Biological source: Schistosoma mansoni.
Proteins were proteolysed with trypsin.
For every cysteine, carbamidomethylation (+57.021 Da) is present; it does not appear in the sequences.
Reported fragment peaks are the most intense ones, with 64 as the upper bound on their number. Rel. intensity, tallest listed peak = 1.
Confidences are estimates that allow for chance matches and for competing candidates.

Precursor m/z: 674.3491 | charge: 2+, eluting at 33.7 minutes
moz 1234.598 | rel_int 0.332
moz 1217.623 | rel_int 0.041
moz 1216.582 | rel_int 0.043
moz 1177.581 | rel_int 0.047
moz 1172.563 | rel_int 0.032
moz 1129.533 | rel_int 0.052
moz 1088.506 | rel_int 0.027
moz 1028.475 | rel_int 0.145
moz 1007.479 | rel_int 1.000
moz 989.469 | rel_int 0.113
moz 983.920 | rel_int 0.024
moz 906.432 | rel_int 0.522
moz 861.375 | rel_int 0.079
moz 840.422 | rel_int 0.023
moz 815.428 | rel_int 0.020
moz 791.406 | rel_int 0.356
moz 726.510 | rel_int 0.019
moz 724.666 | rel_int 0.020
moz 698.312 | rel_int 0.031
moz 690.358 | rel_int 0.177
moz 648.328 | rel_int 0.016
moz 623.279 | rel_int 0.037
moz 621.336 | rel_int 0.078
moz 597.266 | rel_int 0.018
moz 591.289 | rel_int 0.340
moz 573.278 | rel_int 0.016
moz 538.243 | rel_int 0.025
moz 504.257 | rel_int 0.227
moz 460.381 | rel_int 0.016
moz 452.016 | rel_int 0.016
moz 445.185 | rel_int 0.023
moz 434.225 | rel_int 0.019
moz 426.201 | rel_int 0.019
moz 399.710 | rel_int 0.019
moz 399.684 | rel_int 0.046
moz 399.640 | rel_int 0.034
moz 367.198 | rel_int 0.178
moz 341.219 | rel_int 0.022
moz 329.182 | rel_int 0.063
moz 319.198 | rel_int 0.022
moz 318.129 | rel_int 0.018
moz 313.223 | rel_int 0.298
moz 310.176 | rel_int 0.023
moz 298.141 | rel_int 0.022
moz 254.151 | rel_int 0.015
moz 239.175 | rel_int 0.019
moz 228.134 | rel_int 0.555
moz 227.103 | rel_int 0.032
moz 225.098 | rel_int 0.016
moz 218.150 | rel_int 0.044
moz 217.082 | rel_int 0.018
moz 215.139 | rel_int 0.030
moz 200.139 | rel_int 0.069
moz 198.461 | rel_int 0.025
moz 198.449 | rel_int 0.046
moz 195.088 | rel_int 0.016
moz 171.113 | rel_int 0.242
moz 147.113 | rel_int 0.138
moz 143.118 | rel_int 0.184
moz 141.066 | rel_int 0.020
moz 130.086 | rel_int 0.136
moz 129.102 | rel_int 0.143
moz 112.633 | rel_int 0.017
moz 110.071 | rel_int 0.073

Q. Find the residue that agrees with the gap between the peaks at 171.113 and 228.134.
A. It works out to 57.021, which fits glycine (G) (residue mass 57.021).

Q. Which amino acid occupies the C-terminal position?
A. That is lysine (K).

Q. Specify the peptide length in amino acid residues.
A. Its length is 13 residues.

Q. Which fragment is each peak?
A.
| m/z | ion |
|---|---|
| 147.113 | y(1) +K |
| 310.176 | y(2) +Y |
| 367.198 | y(3) +G |
| 504.257 | y(4) +H |
| 591.289 | y(5) +S |
| 690.358 | y(6) +V |
| 791.406 | y(7) +T |
| 906.432 | y(8) +D |
| 1007.479 | y(9) +T |
| 1177.581 | y(11) +GL |
| 1234.598 | y(12) +G |
| 171.113 | b(2) +IG |
| 228.134 | b(3) +G |
| 341.219 | b(4) +L |
| 129.102 | y(1)-H2O |
| 130.086 | y(1)-NH3 |
| 573.278 | y(5)-H2O |
| 989.469 | y(9)-H2O |
| 143.118 | a(2) |
| 200.139 | a(3) |
| 313.223 | a(4) |
| 195.088 | int(HG) |
| 215.139 | int(LT) |
| 217.082 | int(TD) |
| 225.098 | int(SH) |
| 318.129 | int(TDT) |
| 329.182 | int(GGLT) |
| 445.185 | int(SHGY) |
| 110.071 | H immonium |

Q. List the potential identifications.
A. IGGLTDTVSHGYK [99%]

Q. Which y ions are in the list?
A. y1, y2, y3, y4, y5, y6, y7, y8, y9, y11 and y12.